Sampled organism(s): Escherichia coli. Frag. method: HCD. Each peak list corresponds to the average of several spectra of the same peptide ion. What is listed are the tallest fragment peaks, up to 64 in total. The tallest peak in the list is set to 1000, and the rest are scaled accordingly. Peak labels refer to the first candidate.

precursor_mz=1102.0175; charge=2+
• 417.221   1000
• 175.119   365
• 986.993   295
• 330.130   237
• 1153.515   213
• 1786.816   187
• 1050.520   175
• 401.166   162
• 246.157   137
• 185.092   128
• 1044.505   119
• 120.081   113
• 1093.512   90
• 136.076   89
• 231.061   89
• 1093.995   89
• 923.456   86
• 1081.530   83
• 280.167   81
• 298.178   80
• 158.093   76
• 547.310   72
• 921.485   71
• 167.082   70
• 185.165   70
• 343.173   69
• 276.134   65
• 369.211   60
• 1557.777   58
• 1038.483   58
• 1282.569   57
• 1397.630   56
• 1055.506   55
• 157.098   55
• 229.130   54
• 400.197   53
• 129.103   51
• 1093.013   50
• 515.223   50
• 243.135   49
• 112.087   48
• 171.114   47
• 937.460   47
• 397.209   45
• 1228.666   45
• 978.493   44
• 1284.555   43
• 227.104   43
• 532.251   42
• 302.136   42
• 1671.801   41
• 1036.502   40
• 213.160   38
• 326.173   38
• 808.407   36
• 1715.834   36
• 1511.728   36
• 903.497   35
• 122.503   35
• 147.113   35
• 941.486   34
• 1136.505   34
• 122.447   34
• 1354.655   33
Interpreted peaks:
y(1)	175.119
y(2)	246.157
y(4)	417.221
y(5)	532.251
y(8)	921.485
y(9)	1050.520
y(16) 2+	937.460
y(17) 2+	986.993
y(18) 2+	1044.505
b(2)	231.061
b(3)	330.130
b(4)	401.166
b(10)	1153.515
b(11)	1282.569
b(14)	1671.801
b(15)	1786.816
y(1)-NH3	158.093
y(2)-NH3	229.130
y(3)-NH3	343.173
y(4)-NH3	400.197
y(5)-NH3	515.223
y(11)-NH3	1284.555
y(12)-NH3	1397.630
a(3)	302.136
p-H2O 2+	1093.013
p-NH3 2+	1093.512
internal VA	171.114
internal EL	243.135
internal FQ	276.134
R-NH3 immonium	112.087
F immonium	120.081
Y immonium	136.076
p-NH3 2+ isotope	1093.995
What it could be:
* DDVAFQIINDELYLDGNAR with a sodium ion in place of a proton (+21.982 Da) (unlocalised) [0.99]